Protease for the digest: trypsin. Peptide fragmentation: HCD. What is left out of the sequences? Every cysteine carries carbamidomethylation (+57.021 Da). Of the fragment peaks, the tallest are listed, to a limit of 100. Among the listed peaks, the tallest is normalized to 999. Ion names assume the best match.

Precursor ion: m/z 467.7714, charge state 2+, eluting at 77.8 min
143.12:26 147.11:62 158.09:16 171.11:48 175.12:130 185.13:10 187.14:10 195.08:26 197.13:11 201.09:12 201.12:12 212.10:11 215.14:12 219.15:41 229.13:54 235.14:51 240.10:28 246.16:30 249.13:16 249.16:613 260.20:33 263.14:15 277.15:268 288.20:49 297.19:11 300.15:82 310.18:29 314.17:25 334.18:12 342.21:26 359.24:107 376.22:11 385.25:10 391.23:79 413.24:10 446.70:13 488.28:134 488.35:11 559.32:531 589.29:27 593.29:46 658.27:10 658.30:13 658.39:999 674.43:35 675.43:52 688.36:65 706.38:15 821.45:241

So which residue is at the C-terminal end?
Arginine (R)

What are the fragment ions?
175.12 -> y1 +R | 246.16 -> y2 +A | 359.24 -> y3 +I | 488.28 -> y4 +E | 559.32 -> y5 +A | 658.39 -> y6 +V | 821.45 -> y7 +Y | 277.15 -> b2 +LY | 376.22 -> b3 +V | 158.09 -> y1-NH3 | 229.13 -> y2-NH3 | 342.21 -> y3-NH3 | 249.16 -> a2 | 143.12 -> internal VA-CO | 171.11 -> internal VA | 185.13 -> internal IA | 201.09 -> internal AE | 235.14 -> internal YV-CO | 263.14 -> internal YV | 300.15 -> internal VAE | 314.17 -> internal AEI | 334.18 -> internal YVA | 413.24 -> internal VAEI

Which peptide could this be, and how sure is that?
LYVAEIAR (99%)

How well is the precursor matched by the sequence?
The m/z should be 467.7715 in theory, so the error is -0.1 ppm.